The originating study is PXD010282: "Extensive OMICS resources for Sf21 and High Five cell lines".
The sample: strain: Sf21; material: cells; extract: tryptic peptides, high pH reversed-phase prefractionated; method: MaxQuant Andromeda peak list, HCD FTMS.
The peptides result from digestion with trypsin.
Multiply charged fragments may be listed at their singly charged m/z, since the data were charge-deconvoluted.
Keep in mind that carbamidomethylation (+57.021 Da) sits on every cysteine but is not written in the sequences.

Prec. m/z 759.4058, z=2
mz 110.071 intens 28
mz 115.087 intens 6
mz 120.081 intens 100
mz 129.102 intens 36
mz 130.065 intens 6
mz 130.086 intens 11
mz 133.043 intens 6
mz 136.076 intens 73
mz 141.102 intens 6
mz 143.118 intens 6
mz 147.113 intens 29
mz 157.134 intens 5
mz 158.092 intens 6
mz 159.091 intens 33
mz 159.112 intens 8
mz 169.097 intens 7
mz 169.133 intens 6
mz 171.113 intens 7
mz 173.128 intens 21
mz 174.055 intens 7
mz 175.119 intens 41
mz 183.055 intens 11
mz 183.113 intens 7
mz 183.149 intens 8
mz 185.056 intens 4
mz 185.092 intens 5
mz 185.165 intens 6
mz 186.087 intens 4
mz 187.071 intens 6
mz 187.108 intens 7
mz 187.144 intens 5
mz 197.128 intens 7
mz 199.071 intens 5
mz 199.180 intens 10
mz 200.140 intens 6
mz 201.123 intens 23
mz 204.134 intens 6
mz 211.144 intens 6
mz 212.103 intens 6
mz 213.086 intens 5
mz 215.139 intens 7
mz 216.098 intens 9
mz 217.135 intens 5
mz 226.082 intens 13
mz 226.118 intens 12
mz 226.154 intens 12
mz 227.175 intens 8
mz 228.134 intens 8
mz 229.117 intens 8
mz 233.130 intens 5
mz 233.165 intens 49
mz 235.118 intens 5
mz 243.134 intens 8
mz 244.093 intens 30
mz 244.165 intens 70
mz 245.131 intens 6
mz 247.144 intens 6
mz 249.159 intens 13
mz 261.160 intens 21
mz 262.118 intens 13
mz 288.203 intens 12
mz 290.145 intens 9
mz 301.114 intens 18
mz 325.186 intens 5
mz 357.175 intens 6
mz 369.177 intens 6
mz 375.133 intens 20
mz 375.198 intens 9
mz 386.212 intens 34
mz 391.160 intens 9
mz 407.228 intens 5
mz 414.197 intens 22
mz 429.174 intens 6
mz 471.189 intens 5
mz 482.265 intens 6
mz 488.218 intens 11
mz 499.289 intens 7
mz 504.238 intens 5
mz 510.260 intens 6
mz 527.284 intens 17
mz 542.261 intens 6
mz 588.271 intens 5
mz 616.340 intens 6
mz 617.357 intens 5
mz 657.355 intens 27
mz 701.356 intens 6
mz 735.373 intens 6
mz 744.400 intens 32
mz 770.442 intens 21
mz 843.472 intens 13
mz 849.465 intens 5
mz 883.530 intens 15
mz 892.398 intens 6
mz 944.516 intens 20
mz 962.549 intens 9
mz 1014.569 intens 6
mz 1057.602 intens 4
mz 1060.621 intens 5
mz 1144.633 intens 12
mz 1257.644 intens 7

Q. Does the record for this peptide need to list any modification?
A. Modifications to report: none.

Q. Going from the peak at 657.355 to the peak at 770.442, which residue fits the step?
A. Gap: 113.087 | Match: leucine or isoleucine (L/I) | Residue mass: 113.084

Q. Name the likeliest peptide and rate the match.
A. LFNEMLIGENIPK
How sure: high, 99%

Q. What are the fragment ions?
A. y1+ 147.113; y2+ 244.165; y6+ 657.355; y7+ 770.442; y8+ 883.530; y9+ 1014.569; y11+ 1257.644; b2+ 261.160; b3+ 375.198; b4+ 504.238; y1-H2O+ 129.102; y1-NH3+ 130.086; y2-H2O+ 226.154; a2+ 233.165; int. GEN 301.114; int. NIP 325.186; int. ENI 357.175; int. NEM 375.133; int. FNE 391.160; int. IGEN 414.197; int. NEML 488.218; imm F 120.081

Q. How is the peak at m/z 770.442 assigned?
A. The peak at m/z 770.442 is the ion y7+, which here means the last 7 residues (IGENIPK), charge 1+.

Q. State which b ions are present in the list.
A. b2, b3 and b4.

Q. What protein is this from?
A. DNA-directed RNA polymerase III subunit RPC5 (LOC118264291, A0A2H1VIS8, Spodoptera frugiperda), residues 420 to 432.